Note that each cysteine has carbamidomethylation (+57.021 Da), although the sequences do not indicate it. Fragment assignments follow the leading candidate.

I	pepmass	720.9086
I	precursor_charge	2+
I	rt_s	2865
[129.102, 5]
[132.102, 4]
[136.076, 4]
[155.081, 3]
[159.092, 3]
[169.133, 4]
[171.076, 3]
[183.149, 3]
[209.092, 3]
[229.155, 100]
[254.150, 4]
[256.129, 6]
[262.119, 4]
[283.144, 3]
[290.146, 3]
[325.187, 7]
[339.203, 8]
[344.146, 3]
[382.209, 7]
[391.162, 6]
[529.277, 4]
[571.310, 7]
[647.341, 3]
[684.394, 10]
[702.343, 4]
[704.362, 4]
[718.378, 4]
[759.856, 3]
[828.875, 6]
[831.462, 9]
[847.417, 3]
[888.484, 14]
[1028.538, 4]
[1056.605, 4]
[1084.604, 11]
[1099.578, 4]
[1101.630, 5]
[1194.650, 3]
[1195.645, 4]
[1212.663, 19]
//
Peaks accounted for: 132.102: y(1)+ | 229.155: y(2)+ | 571.310: b(5)+ | 684.394: b(6)+ | 831.462: b(7)+ | 888.484: b(8)+ | 1084.604: b(10)+ | 1212.663: b(11)+ | 339.203: y(3)-H2O+ | 1194.650: b(11)-H2O+ | 1195.645: b(11)-NH3+ | 1056.605: a(10)+ | 155.081: GP internal | 254.150: GPV internal | 325.187: PVQ internal | 382.209: GPVQ internal
Plausible peptides:
#1 IAKEEIFGPVQPL - probable
#2 IAKEEIFGPVQPI - outside chance
The I/L forms fit the peaks equally well.
Modifications: none | Cleavages seen: 7 of 12 | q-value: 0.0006 | Precursor neutral mass: 1439.803 Da | Specificity: one end was not made by the enzyme | Stretches of unproven order: I1-E5, P9-V10

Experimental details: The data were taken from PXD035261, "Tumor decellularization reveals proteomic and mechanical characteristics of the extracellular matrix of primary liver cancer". The origin of the sample is Homo sapiens. The peptides come from proteins digested with trypsin. Acquisition details: instrument Orbitrap Fusion Lumos, fragmentation HCD.